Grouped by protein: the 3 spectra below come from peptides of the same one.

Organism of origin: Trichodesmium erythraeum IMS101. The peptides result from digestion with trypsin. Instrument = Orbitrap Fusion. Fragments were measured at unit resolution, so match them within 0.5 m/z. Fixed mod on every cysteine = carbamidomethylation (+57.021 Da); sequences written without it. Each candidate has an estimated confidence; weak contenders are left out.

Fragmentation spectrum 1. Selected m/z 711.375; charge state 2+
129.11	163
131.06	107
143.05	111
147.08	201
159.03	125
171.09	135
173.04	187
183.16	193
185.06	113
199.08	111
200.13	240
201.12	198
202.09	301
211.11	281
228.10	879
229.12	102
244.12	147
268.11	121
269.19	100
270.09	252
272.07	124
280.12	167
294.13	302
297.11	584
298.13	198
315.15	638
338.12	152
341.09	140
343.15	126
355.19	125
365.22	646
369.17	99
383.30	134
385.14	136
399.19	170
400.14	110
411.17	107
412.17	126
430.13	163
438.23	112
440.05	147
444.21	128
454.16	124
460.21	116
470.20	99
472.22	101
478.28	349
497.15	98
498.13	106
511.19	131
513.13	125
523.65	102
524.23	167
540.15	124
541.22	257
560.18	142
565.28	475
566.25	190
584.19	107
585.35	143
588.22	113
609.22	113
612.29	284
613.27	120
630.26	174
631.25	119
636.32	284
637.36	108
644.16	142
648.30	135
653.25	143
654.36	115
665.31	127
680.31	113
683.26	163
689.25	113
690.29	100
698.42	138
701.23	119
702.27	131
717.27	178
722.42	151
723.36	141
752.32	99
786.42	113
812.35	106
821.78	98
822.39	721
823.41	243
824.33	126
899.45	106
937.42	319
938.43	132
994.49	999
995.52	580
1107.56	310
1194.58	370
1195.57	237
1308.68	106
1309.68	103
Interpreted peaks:
147.08: y1
294.13: y2
365.22: y3
478.28: y4
565.28: y5
636.32: y6
822.39: y7
937.42: y8
994.49: y9
1107.56: y10
1194.58: y11
1308.68: y12
228.10: b2
315.15: b3
786.42: b7
129.11: y1-18
211.11: b2-17
297.11: b3-18
411.17: b4-17
200.13: a2
702.27: parent-18^2+
159.03: Imm-W
566.25: y5 isotope
637.36: y6 isotope
823.41: y7 isotope
938.43: y8 isotope
995.52: y9 isotope
1195.57: y11 isotope
1309.68: y12 isotope
Likeliest peptide: INSLGDWASLAFK [high, 99%]

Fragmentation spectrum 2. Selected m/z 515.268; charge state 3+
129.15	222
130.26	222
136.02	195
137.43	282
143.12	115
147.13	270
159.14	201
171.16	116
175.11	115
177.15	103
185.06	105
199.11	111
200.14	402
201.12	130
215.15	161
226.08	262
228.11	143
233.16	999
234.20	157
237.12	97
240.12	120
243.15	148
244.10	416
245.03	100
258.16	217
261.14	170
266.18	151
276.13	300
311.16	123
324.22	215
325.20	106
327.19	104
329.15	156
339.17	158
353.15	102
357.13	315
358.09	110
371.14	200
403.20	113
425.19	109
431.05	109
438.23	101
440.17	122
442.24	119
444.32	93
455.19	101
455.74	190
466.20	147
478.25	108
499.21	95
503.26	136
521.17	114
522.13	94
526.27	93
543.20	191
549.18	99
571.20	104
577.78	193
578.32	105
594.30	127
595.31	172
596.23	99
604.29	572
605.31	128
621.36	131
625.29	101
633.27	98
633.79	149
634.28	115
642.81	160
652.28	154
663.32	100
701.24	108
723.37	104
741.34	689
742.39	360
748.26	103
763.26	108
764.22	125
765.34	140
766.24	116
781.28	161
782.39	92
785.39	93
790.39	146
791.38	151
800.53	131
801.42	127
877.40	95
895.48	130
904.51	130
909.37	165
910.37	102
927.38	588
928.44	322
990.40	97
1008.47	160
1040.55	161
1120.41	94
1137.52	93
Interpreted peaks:
147.13: y1
276.13: y2
503.26: y4
604.29: y5
741.34: y6
927.38: y7
1040.55: y8
577.78: y9^2+
261.14: b2
258.16: y2-18
243.15: b2-18
785.39: b6-18
233.16: a2
371.14: y6^2+ or y3-18
521.17: b8^2+ or y8^2+
1137.52: b9-18 or y9-17
159.14: Imm-W
605.31: y5 isotope
742.39: y6 isotope
928.44: y7 isotope
Likeliest peptide: FLENIWHTNIEK [high, 99%]

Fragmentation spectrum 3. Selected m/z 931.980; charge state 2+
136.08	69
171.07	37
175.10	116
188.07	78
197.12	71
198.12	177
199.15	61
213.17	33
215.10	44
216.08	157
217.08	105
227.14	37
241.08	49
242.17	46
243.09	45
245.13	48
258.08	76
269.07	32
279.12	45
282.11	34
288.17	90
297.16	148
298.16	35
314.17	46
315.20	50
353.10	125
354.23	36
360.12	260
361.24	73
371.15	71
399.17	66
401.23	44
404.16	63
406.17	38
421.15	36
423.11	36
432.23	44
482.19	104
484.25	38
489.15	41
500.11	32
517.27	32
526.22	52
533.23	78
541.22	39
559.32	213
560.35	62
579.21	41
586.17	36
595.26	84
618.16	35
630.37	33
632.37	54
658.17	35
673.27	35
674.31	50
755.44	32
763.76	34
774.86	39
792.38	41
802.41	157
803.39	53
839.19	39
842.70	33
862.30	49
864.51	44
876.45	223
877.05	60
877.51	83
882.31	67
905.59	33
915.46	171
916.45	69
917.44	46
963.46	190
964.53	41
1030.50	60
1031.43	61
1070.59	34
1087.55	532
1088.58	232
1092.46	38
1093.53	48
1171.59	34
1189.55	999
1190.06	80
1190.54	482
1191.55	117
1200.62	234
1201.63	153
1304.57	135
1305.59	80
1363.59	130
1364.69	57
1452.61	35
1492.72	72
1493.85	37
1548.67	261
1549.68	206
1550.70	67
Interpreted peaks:
175.10: y1
288.17: y2
401.23: y3
559.32: y5
674.31: y6
802.41: y7
915.46: y8
1030.50: y9
1087.55: y10
1200.62: y11
1492.72: y13
243.09: b2
371.15: b3
500.11: b4
1189.55: b10
1304.57: b11
541.22: y5-18
1070.59: y10-17
353.10: b3-18
482.19: b4-18
1171.59: b10-18
215.10: a2
1363.59: y12 or a12
136.08: Imm-Y
560.35: y5 isotope
803.39: y7 isotope
916.45: y8 isotope
1088.58: y10 isotope
1201.63: y11 isotope
1305.59: b11 isotope
1493.85: y13 isotope
Likeliest peptide: ELQEYLGDIQDSAIIR [high, 99%]

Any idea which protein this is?
CHAD domain containing protein (Tery_4897, Q10VA3).

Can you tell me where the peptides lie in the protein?
INSLGDWASLAFK (9-21), ELQEYLGDIQDSAIIR (265-280), FLENIWHTNIEK (282-293).

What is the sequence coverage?
41 out of 338 residues (12%).